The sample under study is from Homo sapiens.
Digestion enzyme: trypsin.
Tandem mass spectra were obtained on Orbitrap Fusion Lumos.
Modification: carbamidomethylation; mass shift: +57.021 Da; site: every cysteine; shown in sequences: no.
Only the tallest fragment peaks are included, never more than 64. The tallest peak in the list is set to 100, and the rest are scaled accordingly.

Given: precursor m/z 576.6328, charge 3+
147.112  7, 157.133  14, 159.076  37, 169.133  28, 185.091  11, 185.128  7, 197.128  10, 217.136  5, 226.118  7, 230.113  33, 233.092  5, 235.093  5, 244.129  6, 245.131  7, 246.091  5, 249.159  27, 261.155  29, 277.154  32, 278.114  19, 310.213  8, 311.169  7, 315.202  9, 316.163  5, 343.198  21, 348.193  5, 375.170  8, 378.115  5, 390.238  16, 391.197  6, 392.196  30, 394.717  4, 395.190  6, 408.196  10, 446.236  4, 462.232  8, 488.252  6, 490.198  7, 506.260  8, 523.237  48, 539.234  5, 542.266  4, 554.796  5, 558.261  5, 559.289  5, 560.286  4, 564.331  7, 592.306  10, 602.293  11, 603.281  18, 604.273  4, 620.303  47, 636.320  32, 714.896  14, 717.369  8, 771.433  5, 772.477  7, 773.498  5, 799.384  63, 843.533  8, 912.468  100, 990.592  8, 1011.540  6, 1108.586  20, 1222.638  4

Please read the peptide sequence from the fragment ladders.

The neutral mass is 1726.877 Da for the 3+ precursor at m/z 576.6328.

y series, read from the C-terminus, starting from water plus a proton (19.018):
y1 147.112: +128.094 = K
y2 261.155: +114.043 = N
y3 392.196: +131.041 = M
y4 523.237: +131.041 = M
y5 636.320: +113.083 = L/I
y6 799.384: +163.064 = Y
y7 912.468: +113.084 = L/I
y8 1011.540: +99.072 = V
y9 1108.586: +97.046 = P
y10 1222.638: +114.052 = N
Beyond the last y ion, up to the whole peptide (MH+): 505.25 = an unread stretch

For the b series, read from the N-terminus and start from a proton (1.007):
b2 159.076: +158.069 = tentatively A + S, or G + T, order unknown
b3 230.113: +71.037 = A
b4 343.198: +113.085 = L/I
b5 506.260: +163.062 = Y
b6 620.303: +114.043 = N

From these steps alone: <158.069>ALYNPVLYLMMNK. Read L as L or I.

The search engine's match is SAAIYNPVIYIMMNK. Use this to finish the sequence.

158.069 Da is SA, whose residues add up to 158.069.
The whole peptide comes to 1726.879 Da, against 1726.877 measured.

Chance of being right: 99%
Matched peaks: 147.112 -> y_1, 261.155 -> y_2, 392.196 -> y_3, 523.237 -> y_4, 636.320 -> y_5, 799.384 -> y_6, 912.468 -> y_7, 1011.540 -> y_8, 1108.586 -> y_9, 554.796 -> y_9++, 1222.638 -> y_10, 159.076 -> b_2, 230.113 -> b_3, 343.198 -> b_4, 506.260 -> b_5, 620.303 -> b_6, 244.129 -> y_2-NH3, 375.170 -> y_3-NH3, 488.252 -> b_5-H2O, 602.293 -> b_6-H2O, 603.281 -> b_6-NH3, 315.202 -> a_4, 592.306 -> a_6, 157.133 -> AI-CO internal, 169.133 -> PV-CO internal, 185.128 -> AI internal, 197.128 -> PV internal, 217.136 -> IM-CO internal, 245.131 -> IM internal, 246.091 -> MN internal, 249.159 -> IY-CO internal, 277.154 -> IY internal, 278.114 -> YN internal, 310.213 -> PVI internal, 311.169 -> NPV internal, 348.193 -> AIY internal, 390.238 -> IYI internal, 391.197 -> IYN internal, 408.196 -> YIM internal, 462.232 -> AIYN internal, 539.234 -> YIMM internal